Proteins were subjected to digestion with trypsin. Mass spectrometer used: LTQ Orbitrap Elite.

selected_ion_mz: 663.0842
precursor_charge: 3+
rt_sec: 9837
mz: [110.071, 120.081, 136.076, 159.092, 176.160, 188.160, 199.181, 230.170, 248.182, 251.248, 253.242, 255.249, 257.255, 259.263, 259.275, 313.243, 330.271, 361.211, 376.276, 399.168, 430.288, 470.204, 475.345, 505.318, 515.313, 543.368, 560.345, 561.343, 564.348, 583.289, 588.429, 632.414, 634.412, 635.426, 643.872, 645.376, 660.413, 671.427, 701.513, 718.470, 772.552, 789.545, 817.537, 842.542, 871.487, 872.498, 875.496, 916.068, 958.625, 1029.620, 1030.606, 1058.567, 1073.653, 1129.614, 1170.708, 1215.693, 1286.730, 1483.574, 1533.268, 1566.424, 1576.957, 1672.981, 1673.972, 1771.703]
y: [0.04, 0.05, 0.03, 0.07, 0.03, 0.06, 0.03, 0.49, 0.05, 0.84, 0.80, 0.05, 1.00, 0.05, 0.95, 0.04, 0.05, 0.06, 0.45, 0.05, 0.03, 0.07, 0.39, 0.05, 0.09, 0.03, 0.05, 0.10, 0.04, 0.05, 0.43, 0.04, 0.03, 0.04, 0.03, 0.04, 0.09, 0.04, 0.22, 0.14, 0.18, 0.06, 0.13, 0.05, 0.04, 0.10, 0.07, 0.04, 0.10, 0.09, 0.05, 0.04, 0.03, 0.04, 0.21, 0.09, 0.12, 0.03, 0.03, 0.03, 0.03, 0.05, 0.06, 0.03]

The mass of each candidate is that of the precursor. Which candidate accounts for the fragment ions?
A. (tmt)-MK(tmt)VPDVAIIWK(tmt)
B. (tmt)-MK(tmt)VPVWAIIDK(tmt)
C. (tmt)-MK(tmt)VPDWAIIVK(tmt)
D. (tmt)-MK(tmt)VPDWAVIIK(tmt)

(tmt)-MK(tmt)VPDWAIIVK(tmt), option C. Matching the b and y ions to the spectrum gives 10 for A, 6 for B, 16 for C and 14 for D.

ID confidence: 99%
Annotation: 376.276 y1 | 475.345 y2 | 588.429 y3 | 701.513 y4 | 772.552 y5 | 958.625 y6 | 1073.653 y7 | 1170.708 y8 | 361.211 b1 | 718.470 b2 | 817.537 b3 | 1029.620 b5 | 515.313 b5++ | 1215.693 b6 | 1286.730 b7 | 643.872 b7++ | 789.545 a3 | 399.168 PDW internal | 470.204 PDWA internal | 583.289 PDWAI internal | 159.092 immonium W | 230.170 intact tag